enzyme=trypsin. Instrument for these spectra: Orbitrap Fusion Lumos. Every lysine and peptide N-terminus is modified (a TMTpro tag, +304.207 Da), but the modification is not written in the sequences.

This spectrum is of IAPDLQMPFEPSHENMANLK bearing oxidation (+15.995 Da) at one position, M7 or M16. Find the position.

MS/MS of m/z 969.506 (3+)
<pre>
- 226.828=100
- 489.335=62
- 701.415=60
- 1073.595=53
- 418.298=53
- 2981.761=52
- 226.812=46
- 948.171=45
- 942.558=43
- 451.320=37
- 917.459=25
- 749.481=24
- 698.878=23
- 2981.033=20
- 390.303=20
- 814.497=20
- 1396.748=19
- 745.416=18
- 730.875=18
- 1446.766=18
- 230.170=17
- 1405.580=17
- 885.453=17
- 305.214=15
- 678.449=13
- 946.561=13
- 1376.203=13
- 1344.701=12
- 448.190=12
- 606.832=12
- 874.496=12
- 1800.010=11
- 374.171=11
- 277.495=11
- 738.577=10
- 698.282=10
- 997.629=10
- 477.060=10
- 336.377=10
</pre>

Putting the modification on M16 matches y10++ at 730.875, y13++ at 917.459 and b7+ at 1073.595; putting it on M7 does not. The site of modification is M16; the peptide is IAPDLQMPFEPSHENM[+15.9949]ANLK.

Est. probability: 99%
Matched peaks: 305.214 tag ion, 374.171 internal PFE, 390.303 a1+, 418.298 b1+, 451.320 y1+, 489.335 b2+, 678.449 y3+, 698.878 y10-CH4SO++, 701.415 b4+, 730.875 y10++, 749.481 y4+, 814.497 b5+, 917.459 y13++, 942.558 b6+, 946.561 y6-CH4SO+, 948.171 precursor-CH4SO+++, 1073.595 b7+, 1396.748 y10-CH4SO+, 1446.766 b10+